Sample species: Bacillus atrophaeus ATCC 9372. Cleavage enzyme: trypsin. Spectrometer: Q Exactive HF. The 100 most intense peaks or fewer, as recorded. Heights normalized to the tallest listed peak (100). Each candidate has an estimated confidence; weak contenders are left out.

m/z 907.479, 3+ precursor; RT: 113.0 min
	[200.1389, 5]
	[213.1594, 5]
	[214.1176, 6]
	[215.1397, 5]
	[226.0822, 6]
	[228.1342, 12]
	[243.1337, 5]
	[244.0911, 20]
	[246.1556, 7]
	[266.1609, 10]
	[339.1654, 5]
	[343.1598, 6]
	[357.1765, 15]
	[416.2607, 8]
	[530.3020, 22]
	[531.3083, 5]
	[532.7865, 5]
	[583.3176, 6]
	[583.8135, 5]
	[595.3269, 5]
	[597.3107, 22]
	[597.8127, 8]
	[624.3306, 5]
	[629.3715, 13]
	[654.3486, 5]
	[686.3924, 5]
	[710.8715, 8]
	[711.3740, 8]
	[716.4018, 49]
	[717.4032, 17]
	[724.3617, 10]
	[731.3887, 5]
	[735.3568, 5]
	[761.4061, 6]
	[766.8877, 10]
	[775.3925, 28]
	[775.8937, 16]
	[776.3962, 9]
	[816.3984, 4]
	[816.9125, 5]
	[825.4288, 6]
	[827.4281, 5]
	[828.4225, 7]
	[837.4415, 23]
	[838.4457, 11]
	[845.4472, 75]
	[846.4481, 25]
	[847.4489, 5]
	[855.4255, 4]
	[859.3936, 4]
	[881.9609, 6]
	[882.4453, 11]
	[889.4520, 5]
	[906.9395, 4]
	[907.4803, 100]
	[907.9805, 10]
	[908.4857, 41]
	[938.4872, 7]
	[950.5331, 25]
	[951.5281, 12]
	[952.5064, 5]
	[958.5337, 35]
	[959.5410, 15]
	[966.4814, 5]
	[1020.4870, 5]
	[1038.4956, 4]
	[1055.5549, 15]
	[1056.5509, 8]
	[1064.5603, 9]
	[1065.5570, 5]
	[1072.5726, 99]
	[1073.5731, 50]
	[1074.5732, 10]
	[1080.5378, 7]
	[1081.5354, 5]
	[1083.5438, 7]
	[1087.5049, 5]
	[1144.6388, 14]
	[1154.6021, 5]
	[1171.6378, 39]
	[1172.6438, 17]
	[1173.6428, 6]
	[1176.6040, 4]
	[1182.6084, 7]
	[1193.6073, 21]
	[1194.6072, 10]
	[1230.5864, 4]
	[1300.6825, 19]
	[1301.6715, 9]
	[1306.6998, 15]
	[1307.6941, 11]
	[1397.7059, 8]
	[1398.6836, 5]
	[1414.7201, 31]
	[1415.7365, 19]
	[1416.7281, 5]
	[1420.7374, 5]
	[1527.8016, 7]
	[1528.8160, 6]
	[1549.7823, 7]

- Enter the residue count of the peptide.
  The peptide has 24 residues.

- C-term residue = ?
  R = arginine.

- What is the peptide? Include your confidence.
  - HKTLDEIINELNEVNLESVNGLAR [0.99]

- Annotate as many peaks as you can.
  200.1389,internal-IN-CO
214.1176,internal-VN
215.1397,internal-TL
226.0822,internal-NE-H2O
228.1342,internal-IN
243.1337,internal-EI
244.0911,internal-NE
246.1556,y(2)
266.1609,b(2)
339.1654,internal-INE-H2O
343.1598,internal-NEV
357.1765,internal-INE
416.2607,y(4)
530.3020,y(5)
531.3083,y(5) isotope
532.7865,b(9) 2+
595.3269,b(5)
597.3107,b(10) 2+
597.8127,b(10) 2+ isotope
629.3715,y(6)
710.8715,b(12) 2+
711.3740,b(12) 2+ isotope
716.4018,y(7)
717.4032,y(7) isotope
724.3617,b(6)
766.8877,b(13)-NH3 2+
775.3925,b(13) 2+
775.8937,b(13) 2+ isotope
776.3962,b(13) 2+ 2nd isotope
827.4281,y(8)-H2O
828.4225,y(8)-NH3
837.4415,b(7)
838.4457,b(7) isotope
845.4472,y(8)
846.4481,y(8) isotope
847.4489,y(8) 2nd isotope
881.9609,b(15) 2+
907.4803,p 3+
938.4872,b(16) 2+
950.5331,b(8)
951.5281,b(8) isotope
958.5337,y(9)
959.5410,y(9) isotope
1055.5549,y(10)-NH3
1056.5509,y(10)-NH3 isotope
1064.5603,b(9)
1065.5570,b(9) isotope
1072.5726,y(10)
1073.5731,y(10) isotope
1074.5732,y(10) 2nd isotope
1154.6021,y(11)-NH3
1171.6378,y(11)
1172.6438,y(11) isotope
1173.6428,y(11) 2nd isotope
1176.6040,b(10)-NH3
1193.6073,b(10)
1194.6072,b(10) isotope
1300.6825,y(12)
1306.6998,b(11)
1307.6941,b(11) isotope
1397.7059,y(13)-NH3
1414.7201,y(13)
1420.7374,b(12)
1527.8016,y(14)
1528.8160,y(14) isotope
1549.7823,b(13)